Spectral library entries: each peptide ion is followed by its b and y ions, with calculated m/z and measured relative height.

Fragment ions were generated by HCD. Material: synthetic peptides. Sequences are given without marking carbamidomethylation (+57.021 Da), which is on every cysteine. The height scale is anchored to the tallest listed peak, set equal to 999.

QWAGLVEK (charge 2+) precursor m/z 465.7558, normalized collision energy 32
147.113: 350 <y1> | 276.155: 410 <y2> | 308.687: 20 <y6(2+)> | 315.145: 40 <b2> | 375.224: 300 <y3> |
488.308: 100 <y4> | 545.329: 639 <y5> | 616.366: 999 <y6> | 802.446: 90 <y7>

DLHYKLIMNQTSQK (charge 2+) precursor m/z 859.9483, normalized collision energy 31
147.113: 60 <y1> | 275.171: 80 <y2> | 362.203: 170 <y3> | 366.177: 999 <b3> | 463.251: 140 <y4> |
529.241: 300 <b4> | 591.310: 50 <y5> | 628.826: 20 <b10(2+)> | 657.336: 170 <b5> | 677.363: 30 <y11(2+)> |
679.350: 20 <b11(2+)> | 705.353: 180 <y6> | 722.866: 20 <b12(2+)> | 745.893: 330 <y12(2+)> | 770.420: 190 <b6> |
786.896: 20 <b13(2+)> | 802.435: 130 <y13(2+)> | 836.393: 290 <y7> | 883.504: 170 <b7> | 949.477: 260 <y8> |
1014.544: 70 <b8> | 1062.561: 300 <y9> | 1128.587: 30 <b9> | 1190.656: 340 <y10> | 1256.646: 40 <b10> |
1353.719: 260 <y11> | 1357.693: 30 <b11> | 1444.725: 30 <b12>

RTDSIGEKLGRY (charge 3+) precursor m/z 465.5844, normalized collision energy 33
182.081: 60 <y1> | 254.648: 20 <y4(2+)> | 258.156: 10 <b2> | 318.695: 120 <y5(2+)> | 338.182: 10 <y2> |
373.183: 350 <b3> | 383.216: 20 <y6(2+)> | 395.204: 480 <y3> | 411.727: 120 <y7(2+)> | 460.215: 869 <b4> |
468.269: 20 <y8(2+)> | 500.775: 70 <b9(2+)> | 508.288: 999 <y4> | 511.785: 60 <y9(2+)> | 529.285: 20 <b10(2+)> |
569.299: 10 <y10(2+)> | 573.299: 190 <b5> | 619.822: 20 <y11(2+)> | 630.321: 420 <b6> | 636.383: 340 <y5> |
759.363: 390 <b7> | 765.425: 100 <y6> | 822.447: 340 <y7> | 887.458: 40 <b8>

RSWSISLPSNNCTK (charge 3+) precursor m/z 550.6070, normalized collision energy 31
147.113: 70 <y1> | 248.160: 10 <y2> | 359.188: 60 <b6(2+)> | 408.191: 40 <y3> | 410.685: 779 <y7(2+)> |
430.220: 30 <b3> | 467.227: 30 <y8(2+)> | 517.252: 250 <b4> | 522.234: 60 <y4> | 630.336: 180 <b5> |
636.277: 120 <y5> | 717.368: 549 <b6> | 723.309: 300 <y6> | 820.362: 999 <y7> | 830.452: 340 <b7> |
1020.478: 40 <y9>

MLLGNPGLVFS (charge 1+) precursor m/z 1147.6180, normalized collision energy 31
245.132: 260 <b2> | 253.118: 110 <y2> | 352.187: 40 <y3> | 358.216: 90 <b3> | 415.237: 170 <b4> |
529.280: 170 <b5> | 619.345: 999 <y6> | 683.354: 120 <b7> | 796.439: 200 <b8> | 895.507: 90 <b9>

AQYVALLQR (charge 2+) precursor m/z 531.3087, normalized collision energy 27
175.119: 50 <y1> | 200.103: 999 <b2> | 303.178: 70 <y2> | 363.166: 320 <b3> | 416.262: 130 <y3> |
431.761: 30 <y7(2+)> | 462.235: 50 <b4> | 495.790: 10 <y8(2+)> | 529.346: 150 <y4> | 533.272: 20 <b5> |
600.383: 460 <y5> | 646.356: 10 <b6> | 699.451: 300 <y6> | 862.515: 649 <y7>

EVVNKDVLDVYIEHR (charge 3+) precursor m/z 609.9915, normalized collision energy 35
156.593: 10 <y2(2+)> | 175.119: 340 <y1> | 229.118: 280 <b2> | 277.656: 90 <y4(2+)> | 312.178: 619 <y2> |
328.187: 70 <b3> | 359.188: 150 <y5(2+)> | 392.714: 40 <b7(2+)> | 408.722: 50 <y6(2+)> | 441.220: 519 <y3> |
442.230: 70 <b4> | 554.305: 829 <y4> | 556.303: 110 <b10(2+)> | 570.325: 90 <b5> | 685.352: 310 <b6> |
693.872: 70 <y11(2+)> | 717.368: 999 <y5> | 750.894: 50 <y12(2+)> | 784.420: 310 <b7> | 800.428: 60 <y13(2+)> |
816.436: 390 <y6> | 897.504: 20 <b8> | 931.463: 490 <y7> | 1012.531: 180 <b9> | 1044.547: 210 <y8> |
1111.599: 40 <b10> | 1143.616: 110 <y9> | 1258.643: 140 <y10>

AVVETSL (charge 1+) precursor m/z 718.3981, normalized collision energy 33
132.102: 60 <y1> | 171.113: 999 <b2> | 219.134: 440 <y2> | 270.181: 869 <b3> | 320.182: 280 <y3> |
399.224: 290 <b4> | 449.224: 80 <y4> | 500.271: 120 <b5> | 548.293: 40 <y5>

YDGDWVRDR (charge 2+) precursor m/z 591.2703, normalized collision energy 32
175.119: 260 <y1> | 279.098: 70 <b2> | 290.146: 40 <y2> | 336.119: 10 <b3> | 366.201: 609 <y5(2+)> |
423.714: 20 <y6(2+)> | 446.247: 20 <y3> | 451.146: 30 <b4> | 452.225: 999 <y7(2+)> | 509.739: 50 <y8(2+)> |
637.225: 10 <b5> | 731.395: 10 <y5> | 892.395: 20 <b7> | 903.443: 10 <y7> | 1007.422: 150 <b8>

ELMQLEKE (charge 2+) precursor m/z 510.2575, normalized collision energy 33
148.060: 180 <y1> | 243.134: 490 <b2> | 276.155: 999 <y2> | 323.674: 20 <y5(2+)> | 389.194: 60 <y6(2+)> |
405.198: 410 <y3> | 502.233: 230 <b4> | 518.282: 619 <y4> | 646.341: 450 <y5> | 777.381: 739 <y6> |
890.465: 40 <y7>

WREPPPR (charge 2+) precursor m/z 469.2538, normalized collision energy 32
175.119: 190 <y1> | 233.642: 20 <y4(2+)> | 272.172: 40 <y2> | 285.145: 120 <b4(2+)> | 333.672: 100 <b5(2+)> |
343.188: 180 <b2> | 369.224: 60 <y3> | 376.214: 50 <y6(2+)> | 382.198: 20 <b6(2+)> | 466.277: 999 <y4> |
472.230: 410 <b3> | 569.283: 160 <b4> | 595.320: 190 <y5> | 666.336: 40 <b5> | 763.389: 90 <b6>